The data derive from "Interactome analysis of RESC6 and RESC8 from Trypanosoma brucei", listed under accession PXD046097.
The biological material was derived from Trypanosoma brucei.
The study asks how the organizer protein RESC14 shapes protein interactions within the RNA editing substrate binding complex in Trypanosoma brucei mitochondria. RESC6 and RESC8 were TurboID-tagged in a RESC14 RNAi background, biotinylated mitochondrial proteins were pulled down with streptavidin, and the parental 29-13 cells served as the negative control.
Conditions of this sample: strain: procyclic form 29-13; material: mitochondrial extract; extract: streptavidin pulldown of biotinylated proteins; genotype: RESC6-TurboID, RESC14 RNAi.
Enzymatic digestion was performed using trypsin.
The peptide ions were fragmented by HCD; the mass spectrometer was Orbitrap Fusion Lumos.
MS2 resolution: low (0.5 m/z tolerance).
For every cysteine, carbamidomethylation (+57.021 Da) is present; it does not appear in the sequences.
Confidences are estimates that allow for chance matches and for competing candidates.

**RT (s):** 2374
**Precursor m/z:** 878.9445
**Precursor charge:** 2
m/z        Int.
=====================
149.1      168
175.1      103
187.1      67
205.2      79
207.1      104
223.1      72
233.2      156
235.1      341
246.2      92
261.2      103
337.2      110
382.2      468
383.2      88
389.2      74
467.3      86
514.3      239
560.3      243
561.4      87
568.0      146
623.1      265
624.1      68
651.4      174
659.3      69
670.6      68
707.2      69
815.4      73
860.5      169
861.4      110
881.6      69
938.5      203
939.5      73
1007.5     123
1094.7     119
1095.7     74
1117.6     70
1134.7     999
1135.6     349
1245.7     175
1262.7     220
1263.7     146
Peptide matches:
#1 YAFIQPVGTEHPNQR (0.99)
PTMs: none; Formula: C79H117N23O23; Precursor mass error: +2.9 ppm; Matched intensity: 62%; Cleavages seen: 9 of 14; Source protein: RanBP2-type domain-containing protein (Tb09.211.2790, Q38DM6); Taxon: Trypanosoma brucei
Matched peaks: y_1 at 175.1, y_4 at 514.3, y_5 at 651.4, y_7 at 881.6, y_8 at 938.5, y_10 at 1134.7, y_10²⁺ at 568.0, y_11 at 1262.7, b_2 at 235.1, b_3 at 382.2, y_10-NH3 at 1117.6, y_11-NH3 at 1245.7, a_2 at 207.1, a_4 at 467.3, b_3 isotope at 383.2, y_8 isotope at 939.5, y_10 isotope at 1135.6, y_11 isotope at 1263.7